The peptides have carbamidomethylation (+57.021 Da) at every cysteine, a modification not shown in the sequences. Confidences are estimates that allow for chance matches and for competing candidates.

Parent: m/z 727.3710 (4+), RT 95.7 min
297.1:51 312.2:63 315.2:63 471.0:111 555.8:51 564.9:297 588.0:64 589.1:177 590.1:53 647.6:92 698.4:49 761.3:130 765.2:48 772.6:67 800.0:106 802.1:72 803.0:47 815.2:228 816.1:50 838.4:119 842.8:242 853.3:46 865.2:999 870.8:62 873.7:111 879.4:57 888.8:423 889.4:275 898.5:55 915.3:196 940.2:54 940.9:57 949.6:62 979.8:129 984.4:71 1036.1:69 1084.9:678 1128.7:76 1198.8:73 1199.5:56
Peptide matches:
  DKAPVDLPLEAESTEHPHPAAEAPGLSK [99%]
Mods: none; Elemental formula: C127H200N34O44; Monoisotopic mass: 2905.4458 Da; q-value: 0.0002; Protein's organism: Bos taurus
Marked peaks:
- 471.0: y10(2+)
- 588.0: y12(2+) +PH
- 815.2: y16(2+)
- 879.4: y17(2+) +E
- 979.8: y19(2+) +EA
- 1036.1: y20(2+) +L
- 1084.9: y21(2+) +P
- 761.3: y22(3+) +L
- 1198.8: y23(2+) +D
- 865.2: y25(3+) +PV
- 888.8: y26(3+) +A
- 315.2: b3 +DKA
- 949.6: b9
- 297.1: b3-H2O
- 915.3: y18(2+) or b17(2+)

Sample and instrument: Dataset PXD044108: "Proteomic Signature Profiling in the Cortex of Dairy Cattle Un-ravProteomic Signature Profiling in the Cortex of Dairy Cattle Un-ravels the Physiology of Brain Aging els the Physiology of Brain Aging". In terms of species, the sample is from Bos taurus. Sample details: material: brain cortex; health: healthy; treatment: adult (7-12 years). The enzyme used for digestion was trypsin. Mass spectrometer LTQ Orbitrap, fragmentation CID. Expect fragment mass errors of up to 0.5 m/z.